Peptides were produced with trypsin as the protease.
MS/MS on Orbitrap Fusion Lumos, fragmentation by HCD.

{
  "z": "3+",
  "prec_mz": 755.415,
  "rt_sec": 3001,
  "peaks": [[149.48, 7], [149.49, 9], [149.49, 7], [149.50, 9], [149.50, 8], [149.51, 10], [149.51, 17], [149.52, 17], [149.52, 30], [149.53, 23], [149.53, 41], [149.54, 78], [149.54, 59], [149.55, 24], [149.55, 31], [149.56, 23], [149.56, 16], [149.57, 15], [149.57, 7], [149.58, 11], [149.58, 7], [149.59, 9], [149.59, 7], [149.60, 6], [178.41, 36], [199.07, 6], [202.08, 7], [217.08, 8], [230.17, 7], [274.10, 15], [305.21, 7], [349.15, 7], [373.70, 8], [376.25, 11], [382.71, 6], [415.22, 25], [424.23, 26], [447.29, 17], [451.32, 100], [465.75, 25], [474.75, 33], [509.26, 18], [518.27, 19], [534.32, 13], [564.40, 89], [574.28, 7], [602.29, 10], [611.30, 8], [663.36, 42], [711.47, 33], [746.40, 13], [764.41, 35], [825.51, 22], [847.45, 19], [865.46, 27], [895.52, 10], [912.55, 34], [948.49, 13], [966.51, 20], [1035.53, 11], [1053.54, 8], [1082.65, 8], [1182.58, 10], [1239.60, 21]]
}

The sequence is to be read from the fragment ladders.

A neutral mass of 2263.223 Da follows from the precursor at m/z 755.415 with charge 3+.

The y series goes from the C-terminus, and its starting value is water plus a proton (19.018):
y1 451.32: +432.30 = K(+304.21)
y2 564.40: +113.08 = L/I
y3 711.47: +147.07 = F
y4 825.51: +114.04 = N
y5 912.55: +87.04 = S
y7 1082.65: +170.10 = perhaps A + V, or G + L/I (order unknown)
Gap between the last y ion and the whole peptide (MH+): 1181.58 = a gap (residues unknown)

Stepping through the b ions from the N-terminus, beginning from a proton (1.007):
b1 376.25: +375.24 = A with the terminal +304.21
b2 447.29: +71.04 = A
b3 534.32: +87.03 = S
b4 663.36: +129.04 = E
b5 764.41: +101.05 = T
b6 865.46: +101.05 = T
b7 966.51: +101.05 = T
b8 1053.54: +87.03 = S
b9 1182.58: +129.04 = E
b10 1239.60: +57.02 = G

Joining the ladders at b 1239.60 and y 912.55: 113.09 = L/I

We match the spectrum to (+304.21)-AASETTTSEGLSNFLK(+304.21), calculated mass 2263.219 Da. The masses do not tell L from I, so that choice is not read from the ladders.

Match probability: 99%
Marked peaks: internal-SE-18 = 199.07; internal-SN = 202.08; internal-SE = 217.08; internal-SEG = 274.10; intact tag = 305.21; internal-SNF = 349.15; b1 = 376.25; b2 = 447.29; y1 = 451.32; b3 = 534.32; y2 = 564.40; b4 = 663.36; y3 = 711.47; b5-18 = 746.40; b5 = 764.41; y4 = 825.51; b6-18 = 847.45; b6 = 865.46; y5-17 = 895.52; y5 = 912.55; b7-18 = 948.49; b7 = 966.51; b8-18 = 1035.53; b8 = 1053.54; y7 = 1082.65; b9 = 1182.58; b10 = 1239.60